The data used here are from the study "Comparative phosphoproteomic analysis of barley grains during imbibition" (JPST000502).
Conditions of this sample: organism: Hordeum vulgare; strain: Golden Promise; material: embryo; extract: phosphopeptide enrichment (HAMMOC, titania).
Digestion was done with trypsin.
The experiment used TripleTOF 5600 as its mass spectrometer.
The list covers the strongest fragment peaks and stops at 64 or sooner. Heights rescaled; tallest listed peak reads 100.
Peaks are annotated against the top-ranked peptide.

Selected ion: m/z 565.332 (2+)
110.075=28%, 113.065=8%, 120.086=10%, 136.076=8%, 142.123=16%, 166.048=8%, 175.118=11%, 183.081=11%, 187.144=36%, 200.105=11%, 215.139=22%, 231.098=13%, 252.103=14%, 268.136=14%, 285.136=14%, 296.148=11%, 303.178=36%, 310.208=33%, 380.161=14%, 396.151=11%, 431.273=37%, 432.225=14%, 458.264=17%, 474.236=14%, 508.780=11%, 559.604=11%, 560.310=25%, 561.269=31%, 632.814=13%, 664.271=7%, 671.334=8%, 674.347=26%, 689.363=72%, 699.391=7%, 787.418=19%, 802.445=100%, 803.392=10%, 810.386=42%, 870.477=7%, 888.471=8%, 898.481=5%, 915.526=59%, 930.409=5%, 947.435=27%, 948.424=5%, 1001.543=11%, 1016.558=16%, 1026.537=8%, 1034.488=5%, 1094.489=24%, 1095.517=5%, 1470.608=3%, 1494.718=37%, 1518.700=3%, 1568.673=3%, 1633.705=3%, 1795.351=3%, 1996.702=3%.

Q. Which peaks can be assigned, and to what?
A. 431.27 (y3) | 560.31 (y4) | 689.36 (y5) | 802.45 (y6) | 915.53 (y7) | 458.26 (y7++) | 1016.56 (y8) | 508.78 (y8++) | 215.14 (b2) | 699.39 (b6) | 671.33 (y5-H2O) | 310.21 (b3-H2O) | 187.14 (a2)

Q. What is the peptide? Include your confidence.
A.
1. LTIIEEQRK [0.99]

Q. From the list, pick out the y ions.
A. y3, y4, y5, y6, y7 and y8.